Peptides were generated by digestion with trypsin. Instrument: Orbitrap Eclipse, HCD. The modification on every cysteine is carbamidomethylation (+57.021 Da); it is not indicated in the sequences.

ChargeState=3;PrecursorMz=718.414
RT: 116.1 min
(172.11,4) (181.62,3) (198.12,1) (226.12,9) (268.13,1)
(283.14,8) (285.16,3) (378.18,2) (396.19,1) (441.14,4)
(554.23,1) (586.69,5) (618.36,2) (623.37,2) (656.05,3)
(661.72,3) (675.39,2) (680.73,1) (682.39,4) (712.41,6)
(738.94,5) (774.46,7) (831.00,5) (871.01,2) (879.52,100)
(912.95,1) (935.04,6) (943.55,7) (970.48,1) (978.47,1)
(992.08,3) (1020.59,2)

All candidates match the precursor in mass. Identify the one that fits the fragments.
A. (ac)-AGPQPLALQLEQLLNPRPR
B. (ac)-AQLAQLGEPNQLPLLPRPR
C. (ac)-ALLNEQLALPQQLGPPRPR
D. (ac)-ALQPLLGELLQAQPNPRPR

A
Series b and y, matched ions: 11 for A, 1 for B, 1 for C and 1 for D.

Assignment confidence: 0.99
Interpreted peaks: 198.12: PQ-CO internal; 226.12: PQ internal; 268.13: b3; 283.14: GPQ internal; 378.18: b4-H2O; 396.19: b4; 618.36: y10^2; 661.72: y17^3; 680.73: y18^3; 682.39: y11^2; 712.41: precursor-H2O^3; 738.94: y12^2; 774.46: y13^2; 831.00: y14^2; 871.01: y15-NH3^2; 879.52: y15^2; 935.04: y16-NH3^2; 943.55: y16^2; 992.08: y17^2; 1020.59: y18^2